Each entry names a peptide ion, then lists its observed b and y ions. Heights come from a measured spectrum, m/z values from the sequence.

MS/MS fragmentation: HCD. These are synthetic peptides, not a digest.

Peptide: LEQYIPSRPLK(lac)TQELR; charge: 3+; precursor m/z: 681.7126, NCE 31
175.119 17 y1+
209.126 2 y3++
243.134 23 b2+
288.203 9 y2+
371.193 17 b3+
480.280 1 y7++
494.267 2 b8++
599.335 4 b10++
650.373 2 y10++
698.899 100 y11++
699.393 50 b11++
755.441 18 y12++
836.973 29 y13++
901.002 40 y14++
987.526 3 b8+
1056.605 3 y8+
1498.826 1 b12+

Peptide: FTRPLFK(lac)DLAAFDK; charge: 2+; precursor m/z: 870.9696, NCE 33
147.113 36 y1+
249.123 4 b2+
262.140 62 y2+
405.224 28 b3+
409.208 52 y3+
480.245 33 y4+
481.777 9 b7++
539.290 29 b8++
551.282 14 y5+
595.832 25 b9++
615.361 8 b5+
631.351 12 b10++
664.366 20 y6+
666.869 5 b11++
668.861 2 y11++
746.912 2 y12++
762.430 12 b6+
779.393 6 y7+
797.435 2 y13++
962.546 12 b7+
979.509 3 y8+
1077.573 100 b8+
1126.578 4 y9+
1190.657 25 b9+
1261.694 39 b10+
1332.731 60 b11+
1336.715 15 y11+
1479.799 17 b12+
1594.826 38 b13+

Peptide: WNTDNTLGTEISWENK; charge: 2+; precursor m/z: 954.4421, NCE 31
147.113 21 y1+
261.156 69 y2+
301.130 52 b2+
390.198 36 y3+
402.177 17 b3+
517.204 12 b4+
576.278 41 y4+
588.798 4 y10++
631.247 10 b5+
663.310 78 y5+
732.295 7 b6+
776.394 31 y6+
845.379 5 b7+
861.402 2 y15++
902.400 2 b8+
905.436 16 y7+
1003.448 1 b9+
1006.484 21 y8+
1063.505 100 y9+
1132.491 1 b10+
1176.589 46 y10+
1245.575 1 b11+
1277.637 20 y11+
1332.607 1 b12+
1391.680 9 y12+
1506.707 14 y13+
1518.686 2 b13+
1607.755 13 y14+
1647.729 1 b14+
1721.798 1 y15+

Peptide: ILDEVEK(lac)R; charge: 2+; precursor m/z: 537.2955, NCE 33
175.119 79 y1+
227.175 14 b2+
342.202 6 b3+
375.235 17 y2+
504.278 16 y3+
603.346 18 y4+
732.389 39 y5+
847.416 100 y6+
960.500 24 y7+

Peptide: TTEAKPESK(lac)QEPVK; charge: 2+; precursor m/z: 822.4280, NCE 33
147.113 11 y1+
203.103 11 b2+
332.145 14 b3+
343.234 14 y3+
403.182 13 b4+
472.277 4 y4+
531.277 4 b5+
557.293 8 y9++
600.335 3 y5+
621.340 7 y10++
656.859 3 y11++
721.380 3 y12++
887.483 6 y7+
1016.526 5 y8+
1113.579 100 y9+
1241.674 11 y10+
1301.622 7 b11+
1312.711 3 y11+

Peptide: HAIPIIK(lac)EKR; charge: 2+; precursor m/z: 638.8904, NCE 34
175.119 21 y1+
209.103 47 b2+
322.187 23 b3+
478.300 3 y7++
632.373 3 y4+
745.457 3 y5+
858.541 2 y6+
955.594 100 y7+
1068.678 23 y8+
1139.715 13 y9+

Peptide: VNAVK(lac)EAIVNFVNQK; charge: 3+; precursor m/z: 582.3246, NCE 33
147.113 10 y1+
214.119 44 b2+
275.171 14 y2+
285.156 34 b3+
292.674 5 b5++
357.195 9 b6++
384.224 14 b4+
389.214 61 y3+
392.714 10 b7++
424.735 4 y7++
488.283 48 y4+
584.340 16 b5+
635.351 50 y5+
713.383 28 b6+
749.394 100 y6+
784.420 47 b7+
848.462 67 y7+
897.504 14 b8+
961.547 11 y8+
996.572 4 b9+
1032.584 4 y9+
1161.626 5 y10+

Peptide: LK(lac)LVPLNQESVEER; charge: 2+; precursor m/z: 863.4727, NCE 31
175.119 7 y1+
304.162 6 y2+
314.207 82 b2+
427.292 66 b3+
433.204 2 y3+
495.728 1 y8++
526.360 12 b4+
532.273 3 y4+
600.796 7 y10++
619.305 6 y5+
623.413 1 b5+
650.331 3 y11++
748.347 2 y6+
876.406 3 y7+
990.449 5 y8+
1103.533 3 y9+
1200.585 100 y10+
1299.654 13 y11+
1412.738 19 y12+

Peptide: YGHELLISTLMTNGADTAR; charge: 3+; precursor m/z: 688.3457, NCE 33
175.119 34 y1+
246.156 10 y2+
347.204 42 y3+
358.151 10 b3+
413.727 7 b7++
462.231 14 y4+
487.194 12 b4+
533.268 16 y5+
590.289 48 y6+
600.278 28 b5+
680.352 6 b12++
704.332 51 y7+
713.362 63 b6+
805.380 100 y8+
826.446 50 b7+
913.478 7 b8+
936.420 62 y9+
1014.525 15 b9+
1049.504 19 y10+
1127.609 7 b10+
1150.552 10 y11+
1237.584 5 y12+